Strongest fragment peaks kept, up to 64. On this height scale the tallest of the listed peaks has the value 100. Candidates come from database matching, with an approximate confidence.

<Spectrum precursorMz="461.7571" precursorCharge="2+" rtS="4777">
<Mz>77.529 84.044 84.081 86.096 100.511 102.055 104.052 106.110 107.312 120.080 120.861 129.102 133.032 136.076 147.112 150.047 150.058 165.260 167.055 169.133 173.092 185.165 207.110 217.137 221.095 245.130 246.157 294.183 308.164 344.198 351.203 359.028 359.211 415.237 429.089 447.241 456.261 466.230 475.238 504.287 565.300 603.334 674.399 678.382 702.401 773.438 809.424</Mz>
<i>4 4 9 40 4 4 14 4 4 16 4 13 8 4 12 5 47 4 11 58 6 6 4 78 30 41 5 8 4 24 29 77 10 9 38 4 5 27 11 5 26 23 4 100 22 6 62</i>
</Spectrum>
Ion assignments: [(147.112, "y1 +K"), (294.183, "y2 +F"), (351.203, "y3 +G"), (466.230, "y4 +D"), (565.300, "y5 +V"), (678.382, "y6 +L"), (809.424, "y7 +M"), (245.130, "b2 +IM"), (129.102, "y1-H2O"), (217.137, "a2"), (344.198, "int. MLV"), (84.081, "imm K-NH3"), (86.096, "imm L/I"), (104.052, "imm M"), (120.080, "imm F")]
Putative IDs:
1) IMLVDGFK, very high
Modified residues: none; Molecular formula: C43H71N9O11S; Theoretical neutral mass: 921.4994 Da; Mass error: +0.3 ppm; Share of listed intensity explained: 53%; Cleavages seen: 7 of 7; Precursor neutral mass: 921.500 Da

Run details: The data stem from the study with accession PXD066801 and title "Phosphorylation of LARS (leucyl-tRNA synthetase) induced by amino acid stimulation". Origin (species): Homo sapiens. The study asks which post-translational modifications leucyl-tRNA synthetase (LARS) acquires when cells are stimulated with amino acids, linked to its lysosomal, mTORC1-activating role. FLAG-tagged LARS expressed in HEK293T cells was affinity-purified after 24 h amino acid starvation or after 1 h amino acid restimulation, and the LARS gel band was analysed for phosphorylation. The protease used was trypsin. Analysis was carried out on Orbitrap Eclipse.